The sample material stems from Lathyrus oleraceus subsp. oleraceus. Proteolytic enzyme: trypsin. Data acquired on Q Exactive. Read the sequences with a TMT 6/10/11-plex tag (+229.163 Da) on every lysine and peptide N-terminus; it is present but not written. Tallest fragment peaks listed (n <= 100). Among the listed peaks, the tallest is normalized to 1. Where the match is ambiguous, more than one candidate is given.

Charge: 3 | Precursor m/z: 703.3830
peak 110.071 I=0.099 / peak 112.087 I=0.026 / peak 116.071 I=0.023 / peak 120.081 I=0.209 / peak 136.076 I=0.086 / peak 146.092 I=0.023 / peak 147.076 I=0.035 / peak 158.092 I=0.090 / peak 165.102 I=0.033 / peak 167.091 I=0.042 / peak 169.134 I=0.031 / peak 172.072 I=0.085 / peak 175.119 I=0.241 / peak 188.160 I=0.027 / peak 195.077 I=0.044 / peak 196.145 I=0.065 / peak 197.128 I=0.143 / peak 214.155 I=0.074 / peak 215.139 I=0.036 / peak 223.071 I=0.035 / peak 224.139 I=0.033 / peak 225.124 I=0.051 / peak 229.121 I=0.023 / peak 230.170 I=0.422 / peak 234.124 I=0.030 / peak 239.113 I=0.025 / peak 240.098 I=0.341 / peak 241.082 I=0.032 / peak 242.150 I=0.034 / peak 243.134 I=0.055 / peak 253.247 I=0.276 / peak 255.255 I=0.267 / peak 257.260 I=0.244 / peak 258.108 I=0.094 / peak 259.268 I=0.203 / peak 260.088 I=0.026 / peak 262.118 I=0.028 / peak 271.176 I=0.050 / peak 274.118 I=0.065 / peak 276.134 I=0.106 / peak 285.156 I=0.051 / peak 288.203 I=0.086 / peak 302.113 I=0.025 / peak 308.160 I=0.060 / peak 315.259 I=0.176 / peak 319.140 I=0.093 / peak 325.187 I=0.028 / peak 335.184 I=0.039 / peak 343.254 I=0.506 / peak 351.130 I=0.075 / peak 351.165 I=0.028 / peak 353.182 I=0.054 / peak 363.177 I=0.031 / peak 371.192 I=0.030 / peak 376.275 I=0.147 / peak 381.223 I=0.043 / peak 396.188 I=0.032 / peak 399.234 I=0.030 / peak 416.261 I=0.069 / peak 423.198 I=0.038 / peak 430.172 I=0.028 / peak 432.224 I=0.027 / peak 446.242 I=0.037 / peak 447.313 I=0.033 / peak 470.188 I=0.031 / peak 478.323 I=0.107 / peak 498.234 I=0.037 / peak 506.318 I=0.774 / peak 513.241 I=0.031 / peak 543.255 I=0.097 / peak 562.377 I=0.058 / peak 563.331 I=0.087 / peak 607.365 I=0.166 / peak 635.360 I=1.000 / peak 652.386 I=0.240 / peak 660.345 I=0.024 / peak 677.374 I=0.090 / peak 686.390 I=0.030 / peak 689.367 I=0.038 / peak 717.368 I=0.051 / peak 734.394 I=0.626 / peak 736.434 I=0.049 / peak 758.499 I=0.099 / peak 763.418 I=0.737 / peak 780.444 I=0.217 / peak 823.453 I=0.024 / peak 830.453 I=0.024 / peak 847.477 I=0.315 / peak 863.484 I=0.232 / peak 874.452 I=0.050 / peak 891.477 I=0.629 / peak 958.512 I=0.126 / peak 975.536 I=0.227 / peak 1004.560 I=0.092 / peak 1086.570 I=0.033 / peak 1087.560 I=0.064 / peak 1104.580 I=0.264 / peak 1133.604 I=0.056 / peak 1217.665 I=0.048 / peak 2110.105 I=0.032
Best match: LYEQQIEQLGNFQLR, 99%
PTMs: only the fixed ones; Matched intensity: 72%; Backbone bonds with an ion: 14 of 14; Residues whose order the peaks leave open: none
Identified fragments: Imm-R-NH3 (112.087), Imm-F (120.081), Imm-Y (136.076), y1-NH3 (158.092), GN internal (172.072), y1 (175.119), QI-CO internal (214.155), IE-CO internal (215.139), IE-H2O internal (225.124), intact tag (230.170), NF-CO internal (234.124), EQ-H2O internal (240.098), QI internal (242.150), IE internal (243.134), EQ internal (258.108), NF internal (262.118), y2-NH3 (271.176), FQ internal (276.134), LGN internal (285.156), y2 (288.203), a1 (315.259), GNF internal (319.140), b1 (343.254), QIE-H2O internal (353.182), QIE internal (371.192), y3-NH3 (399.234), y3 (416.261), LGNF internal (432.224), a2 (478.323), b2 (506.318), y4 (563.331), a3 (607.365), b3 (635.360), y5-NH3 (660.345), y5 (677.374), y6-NH3 (717.368), y6 (734.394), b4 (763.418), y7-NH3 (830.453), y7 (847.477), a5 (863.484), b5-NH3 (874.452), b5 (891.477), y8-NH3 (958.512), y8 (975.536), b6 (1004.560), y9-H2O (1086.570), y9-NH3 (1087.560), y9 (1104.580), b7 (1133.604), y10 (1217.665)